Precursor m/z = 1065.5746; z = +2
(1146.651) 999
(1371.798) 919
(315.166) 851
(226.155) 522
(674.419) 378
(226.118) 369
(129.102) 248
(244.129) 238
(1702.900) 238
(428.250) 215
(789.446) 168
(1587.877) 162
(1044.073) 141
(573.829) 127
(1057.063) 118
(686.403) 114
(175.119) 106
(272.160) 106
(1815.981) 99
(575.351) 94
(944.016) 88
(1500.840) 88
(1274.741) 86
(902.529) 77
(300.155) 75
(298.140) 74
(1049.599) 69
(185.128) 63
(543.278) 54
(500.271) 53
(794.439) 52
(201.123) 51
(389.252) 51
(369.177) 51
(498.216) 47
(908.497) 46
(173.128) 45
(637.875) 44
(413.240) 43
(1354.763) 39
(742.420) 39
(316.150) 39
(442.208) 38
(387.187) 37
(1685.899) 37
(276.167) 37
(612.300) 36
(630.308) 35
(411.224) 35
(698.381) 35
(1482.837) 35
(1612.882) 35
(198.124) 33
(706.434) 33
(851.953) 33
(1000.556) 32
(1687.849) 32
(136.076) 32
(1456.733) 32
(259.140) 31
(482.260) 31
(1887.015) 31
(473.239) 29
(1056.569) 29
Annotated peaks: {"y1": 175.12, "y2": 276.17, "y3": 389.25, "y5": 575.35, "y6": 674.42, "y7": 789.45, "y8": 902.53, "y9": 1049.60, "y10": 1146.65, "y10++": 573.83, "y11": 1274.74, "y11++": 637.88, "y12": 1371.80, "y12++": 686.40, "y13": 1500.84, "y14": 1587.88, "y14++": 794.44, "y15": 1702.90, "y15++": 851.95, "y16": 1815.98, "y16++": 908.50, "y17": 1887.02, "y17++": 944.02, "y18++": 1000.56, "b2": 244.13, "b3": 315.17, "b4": 428.25, "b5": 543.28, "b6": 630.31, "b13": 1456.73, "y2-NH3": 259.14, "y12-NH3": 1354.76, "y13-H2O": 1482.84, "b2-H2O": 226.12, "b6-H2O": 612.30, "precursor-H2O++": 1056.57, "precursor-NH3++": 1057.06, "int(IA)": 185.13, "int(PK)": 226.16, "int(LDS-H2O)": 298.14, "int(ALD)": 300.16, "int(LDS)": 316.15, "int(ALDS)": 387.19, "int(IALD)": 413.24, "int(PFID)": 473.24}
Assignment: [Carbamyl]-SIALDSEPKPFIDVSVITR [0.99]
Molecular formula: C95H156N24O31; Mass error: -1.0 ppm; Cleavages seen: 17 of 18; Protein match: Intermembrane lipid transfer protein VPS13C (VPS13C, Q709C8); Protein's organism: Homo sapiens; Neutral mass: 2129.135 Da; Order taken from the database: S15-V16

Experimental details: This one is from Homo sapiens. Conditions of this sample: clinical group: histologically normal; time: adult; material: CD4+ T cells; extract: basic reversed-phase peptide fractionation; method: basic reversed-phase fractionation, LTQ Orbitrap Elite; fraction: 15. The digest was prepared with trypsin. For these spectra the fragmentation method was HCD.